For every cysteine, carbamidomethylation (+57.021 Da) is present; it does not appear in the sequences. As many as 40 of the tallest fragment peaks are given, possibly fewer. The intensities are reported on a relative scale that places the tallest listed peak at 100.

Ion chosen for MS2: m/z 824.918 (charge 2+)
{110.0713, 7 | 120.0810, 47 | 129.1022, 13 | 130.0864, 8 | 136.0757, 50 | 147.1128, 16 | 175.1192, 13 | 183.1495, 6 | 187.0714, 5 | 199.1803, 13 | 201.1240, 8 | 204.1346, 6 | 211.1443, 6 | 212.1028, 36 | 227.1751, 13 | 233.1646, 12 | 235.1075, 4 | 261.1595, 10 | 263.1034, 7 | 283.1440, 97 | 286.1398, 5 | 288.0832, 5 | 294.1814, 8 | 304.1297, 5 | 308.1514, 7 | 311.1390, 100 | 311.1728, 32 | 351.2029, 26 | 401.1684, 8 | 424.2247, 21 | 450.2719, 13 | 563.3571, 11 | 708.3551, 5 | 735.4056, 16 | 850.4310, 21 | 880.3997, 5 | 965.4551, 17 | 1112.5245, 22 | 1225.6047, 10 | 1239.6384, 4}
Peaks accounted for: 311.1390 b2 | 283.1440 a2 | 136.0757 imm Y | 120.0810 imm F | 351.2029 y3 | 1112.5245 y10 | 850.4310 y8 | 424.2247 b3 | 965.4551 y9 | 147.1128 y1 | 735.4056 y7 | 199.1803 IL-CO internal | 129.1022 y1-H2O | 450.2719 y4 | 227.1751 IL internal | 233.1646 FI-CO internal | 563.3571 y5 | 261.1595 FI internal | 1225.6047 y11 | 130.0864 y1-NH3 | 294.1814 y2 | 401.1684 N[Deamidated]GDL internal | 263.1034 FD internal | 286.1398 GDL internal | 288.0832 DN[Deamidated]G internal | 235.1075 FD-CO internal
Match: YFILFDN[Deamidated]GDLVGFK
Certainty: 0.99
Modifications: deamidation on N7 | Molecular formula: C81H113N15O22 | Calculated mass: 1647.8185 Da | Intensity explained: 80% | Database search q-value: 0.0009

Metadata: Species listed for the study: Spodoptera frugiperda and Trichoplusia ni. The sample: strain: Sf21; material: cells; extract: tryptic peptides, high pH reversed-phase prefractionated; method: MaxQuant Andromeda peak list, HCD FTMS. The peptides come from proteins digested with trypsin. The software merged each recognised isotope cluster into one peak at charge 1.